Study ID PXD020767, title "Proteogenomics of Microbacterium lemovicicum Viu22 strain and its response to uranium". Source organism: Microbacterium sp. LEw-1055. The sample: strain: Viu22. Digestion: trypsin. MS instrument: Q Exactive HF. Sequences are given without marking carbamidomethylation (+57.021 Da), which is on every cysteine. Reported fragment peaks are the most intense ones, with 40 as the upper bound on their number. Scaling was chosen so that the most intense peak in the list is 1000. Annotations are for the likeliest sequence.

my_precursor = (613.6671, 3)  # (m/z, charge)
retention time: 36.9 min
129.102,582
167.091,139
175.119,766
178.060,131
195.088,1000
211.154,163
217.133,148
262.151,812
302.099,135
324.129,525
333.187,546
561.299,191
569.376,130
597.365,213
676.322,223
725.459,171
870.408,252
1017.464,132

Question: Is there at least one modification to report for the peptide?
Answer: Nope.

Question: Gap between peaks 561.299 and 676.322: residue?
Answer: The gap is 115.023, which matches aspartate (D), residue mass 115.027.

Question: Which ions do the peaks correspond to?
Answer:
| m/z | ion |
|---|---|
| 175.119 | y1 |
| 333.187 | y3 |
| 561.299 | y5 |
| 569.376 | a5 |
| 597.365 | b5 |
| 676.322 | y6 |
| 725.459 | b6 |
| 870.408 | y8 |
| 1017.464 | y9 |

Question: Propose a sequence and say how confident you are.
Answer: RVVIEKPFGHDLDSAR - 99%

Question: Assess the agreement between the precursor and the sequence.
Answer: The theoretical value, m/z 613.6672, yields a relative error of -0.2 ppm.

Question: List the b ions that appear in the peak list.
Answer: b5 and b6.

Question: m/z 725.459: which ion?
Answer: The annotation at m/z 725.459 is b6, which stands for the first 6 residues (RVVIEK), charge 1+.